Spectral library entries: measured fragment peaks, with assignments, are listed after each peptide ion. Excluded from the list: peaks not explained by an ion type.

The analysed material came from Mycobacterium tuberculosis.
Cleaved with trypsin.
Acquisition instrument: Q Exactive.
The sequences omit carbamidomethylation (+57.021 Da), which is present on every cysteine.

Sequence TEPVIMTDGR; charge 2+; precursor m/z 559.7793
175.118 ... 54 y1 | 203.103 ... 73 a2 | 231.098 ... 40 b2 | 232.138 ... 75 y2 | 579.262 ... 55 y5 | 692.326 ... 100 y6 |
791.402 ... 46 y7 | 888.439 ... 64 y8
Posterior probability: 0.99